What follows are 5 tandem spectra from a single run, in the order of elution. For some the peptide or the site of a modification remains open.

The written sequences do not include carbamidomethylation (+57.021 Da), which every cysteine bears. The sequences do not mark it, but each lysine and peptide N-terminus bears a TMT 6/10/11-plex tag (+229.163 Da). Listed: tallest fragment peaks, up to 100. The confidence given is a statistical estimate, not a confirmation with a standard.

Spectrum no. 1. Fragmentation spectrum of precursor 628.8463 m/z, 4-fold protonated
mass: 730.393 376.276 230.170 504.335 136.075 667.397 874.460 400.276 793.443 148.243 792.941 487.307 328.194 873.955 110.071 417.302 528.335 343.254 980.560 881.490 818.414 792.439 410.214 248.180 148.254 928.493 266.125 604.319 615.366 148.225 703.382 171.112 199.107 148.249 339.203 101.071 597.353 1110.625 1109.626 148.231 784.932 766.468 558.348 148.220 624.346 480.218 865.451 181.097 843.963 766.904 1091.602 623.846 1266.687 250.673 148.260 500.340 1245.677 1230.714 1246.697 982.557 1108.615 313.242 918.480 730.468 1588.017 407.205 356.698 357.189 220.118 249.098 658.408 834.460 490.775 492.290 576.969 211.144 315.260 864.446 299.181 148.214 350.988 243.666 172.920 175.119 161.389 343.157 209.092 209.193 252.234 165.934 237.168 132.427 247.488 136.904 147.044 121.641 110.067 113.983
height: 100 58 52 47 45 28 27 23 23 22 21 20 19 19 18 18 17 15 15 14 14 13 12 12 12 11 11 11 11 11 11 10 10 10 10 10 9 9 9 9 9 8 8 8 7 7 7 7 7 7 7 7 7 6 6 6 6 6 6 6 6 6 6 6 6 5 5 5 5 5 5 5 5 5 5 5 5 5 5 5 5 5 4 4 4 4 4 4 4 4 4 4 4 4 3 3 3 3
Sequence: LGQSDPTPLQHQVDVYQK as its M+1 isotope (almost certain, 99%)
Bond coverage: 14 of 17
Labelled peaks: y(1) +K 376.276, y(2) +Q 504.335, y(3) +Y 667.397, y(4) +V 766.468, y(5) +D 881.490, y(6) +V 980.560, y(7) +Q 1108.615, y(8) +H 1245.677, y(11)++ +PLQ 792.439, b(1) +L 343.254, b(2) +G 400.276, b(3) +Q 528.335, b(4) +S 615.366, b(5) +D 730.393, b(7) +PT 928.493, b(10) +PLQ 1266.687, y(2)-NH3 487.307, y(7)-NH3 1091.602, b(4)-H2O 597.353, b(14)-H2O++ 864.446, a(1) 315.260, a(3) 500.340, internal PT-CO 171.112, internal PT-H2O 181.097, internal PT 199.107, internal PL 211.144, internal QH 266.125, internal PLQ 339.203, internal HQVD 480.218, internal PLQHQ 604.319, Q immonium 101.071, H immonium 110.071, Y immonium 136.075, intact tag 230.170, y(11)++ iso1 792.941, y(11)++ iso2 793.443, y(7) iso1 1109.626, y(7) iso2 1110.625

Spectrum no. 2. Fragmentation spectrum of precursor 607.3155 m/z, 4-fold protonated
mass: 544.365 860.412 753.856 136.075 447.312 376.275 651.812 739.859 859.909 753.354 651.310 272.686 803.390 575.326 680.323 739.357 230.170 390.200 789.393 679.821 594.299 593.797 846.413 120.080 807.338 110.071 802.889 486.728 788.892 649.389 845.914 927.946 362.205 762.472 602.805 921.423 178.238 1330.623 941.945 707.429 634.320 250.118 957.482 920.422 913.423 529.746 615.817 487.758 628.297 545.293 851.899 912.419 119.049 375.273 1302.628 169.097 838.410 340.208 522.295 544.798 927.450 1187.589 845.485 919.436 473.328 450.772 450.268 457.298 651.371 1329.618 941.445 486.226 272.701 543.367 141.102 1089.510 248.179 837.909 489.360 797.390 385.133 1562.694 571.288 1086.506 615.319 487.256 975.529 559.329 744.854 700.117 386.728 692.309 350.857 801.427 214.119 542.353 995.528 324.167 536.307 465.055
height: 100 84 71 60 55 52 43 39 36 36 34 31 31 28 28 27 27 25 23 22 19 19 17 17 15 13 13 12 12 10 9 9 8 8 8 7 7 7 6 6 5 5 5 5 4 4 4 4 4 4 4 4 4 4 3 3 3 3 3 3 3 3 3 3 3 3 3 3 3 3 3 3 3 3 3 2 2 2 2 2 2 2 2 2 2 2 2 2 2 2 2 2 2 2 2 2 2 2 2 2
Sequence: CPFPSRPDN[+0.9840]GFVNYPAK as its M+1 isotope (highly likely, 90%)
Bond coverage: 13 of 16
Labelled peaks: y(1) +K 376.275, y(2) +A 447.312, y(3) +P 544.365, y(3)++ 272.686, y(4) +Y 707.429, b(1) +C 390.200, b(2) +P 487.256, b(3) +F 634.320, b(6)++ +PSR 487.758, b(8)++ +PD 593.797, b(9)++ +N[+0.9840] 651.310, b(10)++ +G 679.821, b(11)++ +F 753.354, b(12)++ +V 802.889, b(13)++ +N 859.909, b(14)++ +Y 941.445, b(6)-NH3 957.482, a(1) 362.205, p-NH3++++ 602.805, internal PA-CO 141.102, internal PA 169.097, internal VN 214.119, internal PDN[+0.9840]G 385.133, F immonium 120.080, Y immonium 136.075, intact tag 230.170, b(8)++ iso1 594.299, b(9)++ iso1 651.812, b(10)++ iso1 680.323, b(11)++ iso1 753.856, b(12)++ iso1 803.390, b(13)++ iso1 860.412, b(14)++ iso1 941.945

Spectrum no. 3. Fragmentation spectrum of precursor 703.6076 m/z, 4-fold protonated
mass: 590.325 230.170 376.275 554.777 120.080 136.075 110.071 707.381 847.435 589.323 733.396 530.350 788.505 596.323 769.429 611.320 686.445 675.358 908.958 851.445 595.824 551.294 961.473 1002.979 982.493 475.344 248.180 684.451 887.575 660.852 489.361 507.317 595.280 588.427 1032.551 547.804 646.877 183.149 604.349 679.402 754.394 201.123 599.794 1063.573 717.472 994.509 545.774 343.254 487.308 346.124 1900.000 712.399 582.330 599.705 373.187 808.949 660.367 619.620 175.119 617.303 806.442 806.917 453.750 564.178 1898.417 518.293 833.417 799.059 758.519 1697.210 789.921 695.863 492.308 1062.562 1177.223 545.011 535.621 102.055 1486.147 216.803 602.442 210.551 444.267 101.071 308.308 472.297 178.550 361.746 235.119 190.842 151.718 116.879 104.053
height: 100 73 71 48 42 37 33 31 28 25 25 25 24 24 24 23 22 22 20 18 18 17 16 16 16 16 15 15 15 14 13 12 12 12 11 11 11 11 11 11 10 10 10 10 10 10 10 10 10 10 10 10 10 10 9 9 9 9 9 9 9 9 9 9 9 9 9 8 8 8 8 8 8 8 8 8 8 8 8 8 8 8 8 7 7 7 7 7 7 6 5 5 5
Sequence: LSSSENFDDYMKEVGVGFATR as its M+1 isotope (almost certain, 99%)
Bond coverage: 12 of 20
Labelled peaks: y(1) +R 175.119, y(5) 551.294, y(7) +GV 707.381, y(8) +V 806.442, y(10)++ +KE 646.877, y(11)++ +M 712.399, y(13)++ +DY 851.445, y(14)++ +D 908.958, y(15)++ +F 982.493, b(1) +L 343.254, b(4) +SSS 604.349, b(5) +E 733.396, b(6) +N 847.435, b(7) +F 994.509, b(13)++ 1002.979, E immonium 102.055, M immonium 104.053, F immonium 120.080, Y immonium 136.075, intact tag 230.170

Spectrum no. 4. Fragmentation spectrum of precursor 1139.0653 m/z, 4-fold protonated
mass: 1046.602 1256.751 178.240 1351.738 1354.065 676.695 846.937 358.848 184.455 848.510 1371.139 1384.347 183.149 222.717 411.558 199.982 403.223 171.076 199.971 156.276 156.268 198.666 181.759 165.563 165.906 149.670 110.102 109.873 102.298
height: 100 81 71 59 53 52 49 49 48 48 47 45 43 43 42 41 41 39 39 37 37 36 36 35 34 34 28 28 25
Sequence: ALALTGNQGIEAAMDWLMEHEDDPDVDEPLPTPLGHVLGR as its M+1 isotope (about even, 60%)
Labelled peaks: y(8) 848.510, y(10) +PT 1046.602, y(12) +PL 1256.751, b(23)++ 1371.139, b(12)-NH3 1351.738

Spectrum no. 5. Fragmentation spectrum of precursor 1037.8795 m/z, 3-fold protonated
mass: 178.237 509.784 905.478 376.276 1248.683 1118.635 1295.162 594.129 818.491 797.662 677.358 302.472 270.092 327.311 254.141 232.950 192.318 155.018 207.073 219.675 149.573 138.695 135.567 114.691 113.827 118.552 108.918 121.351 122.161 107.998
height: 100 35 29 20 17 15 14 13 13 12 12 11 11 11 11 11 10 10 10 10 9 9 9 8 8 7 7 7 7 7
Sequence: SSSSVVELVMLLCSQEWQNSIQK as its M+1 isotope (about even, 60%)
Labelled peaks: y(1) +K 376.276, y(5) 818.491, b(5) 677.358, b(7) +VE 905.478, b(10) +LVM 1248.683

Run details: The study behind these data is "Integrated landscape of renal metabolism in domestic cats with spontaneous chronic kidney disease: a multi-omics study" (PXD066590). Source species: Felis catus. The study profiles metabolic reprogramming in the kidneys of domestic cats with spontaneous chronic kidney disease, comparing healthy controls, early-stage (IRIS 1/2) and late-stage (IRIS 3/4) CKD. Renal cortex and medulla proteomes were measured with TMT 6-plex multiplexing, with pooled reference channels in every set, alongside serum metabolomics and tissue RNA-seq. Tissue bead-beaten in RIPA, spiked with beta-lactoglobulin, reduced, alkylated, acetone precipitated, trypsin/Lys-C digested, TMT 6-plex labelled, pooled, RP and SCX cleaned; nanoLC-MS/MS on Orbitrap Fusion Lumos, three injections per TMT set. Recorded for this sample: material: kidney medulla. Protein digestion was performed with trypsin. Source instrument: Orbitrap Fusion Lumos.